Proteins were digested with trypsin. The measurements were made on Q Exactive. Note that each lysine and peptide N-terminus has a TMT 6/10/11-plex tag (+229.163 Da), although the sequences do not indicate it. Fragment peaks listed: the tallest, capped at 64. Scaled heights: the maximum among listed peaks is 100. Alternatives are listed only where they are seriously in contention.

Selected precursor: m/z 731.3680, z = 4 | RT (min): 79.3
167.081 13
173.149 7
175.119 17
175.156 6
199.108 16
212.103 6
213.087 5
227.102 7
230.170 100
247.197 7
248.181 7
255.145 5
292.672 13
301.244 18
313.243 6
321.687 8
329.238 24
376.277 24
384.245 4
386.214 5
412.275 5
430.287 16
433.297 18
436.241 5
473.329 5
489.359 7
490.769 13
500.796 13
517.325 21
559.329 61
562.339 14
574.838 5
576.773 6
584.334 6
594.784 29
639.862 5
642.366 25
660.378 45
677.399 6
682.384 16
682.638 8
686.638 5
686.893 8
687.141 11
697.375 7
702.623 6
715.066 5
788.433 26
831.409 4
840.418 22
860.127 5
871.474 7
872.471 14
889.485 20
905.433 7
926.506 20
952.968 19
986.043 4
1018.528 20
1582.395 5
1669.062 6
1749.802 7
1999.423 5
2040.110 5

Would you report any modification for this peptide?
No.

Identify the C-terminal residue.
K, that is, lysine.

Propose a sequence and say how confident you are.
VTETQTEPEGNDDEDNKEGK (confidence 0.99)

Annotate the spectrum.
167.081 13 n/a
173.149 7 n/a
175.119 17 n/a
175.156 6 n/a
199.108 16 internal EP-CO
212.103 6 n/a
213.087 5 n/a
227.102 7 internal EP
230.170 100 cleaved tag
247.197 7 n/a
248.181 7 n/a
255.145 5 n/a
292.672 13 n/a
301.244 18 a1
313.243 6 n/a
321.687 8 n/a
329.238 24 b1
376.277 24 y1
384.245 4 n/a
386.214 5 n/a
412.275 5 b2-H2O
430.287 16 b2
433.297 18 y2
436.241 5 n/a
473.329 5 n/a
489.359 7 n/a
490.769 13 n/a
500.796 13 n/a
517.325 21 y5++
559.329 61 b3
562.339 14 y3
574.838 5 y6++
576.773 6 n/a
584.334 6 n/a
594.784 29 n/a
639.862 5 n/a
642.366 25 b4-H2O
660.378 45 b4
677.399 6 n/a
682.384 16 n/a
682.638 8 n/a
686.638 5 n/a
686.893 8 n/a
687.141 11 n/a
697.375 7 n/a
702.623 6 n/a
715.066 5 n/a
788.433 26 b5
831.409 4 y11-NH3++
840.418 22 n/a
860.127 5 n/a
871.474 7 b6-H2O
872.471 14 n/a
889.485 20 b6
905.433 7 n/a
926.506 20 n/a
952.968 19 y13++
986.043 4 n/a
1018.528 20 b7
1582.395 5 n/a
1669.062 6 n/a
1749.802 7 n/a
1999.423 5 n/a
2040.110 5 n/a

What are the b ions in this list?
b1, b2, b3, b4, b5, b6 and b7.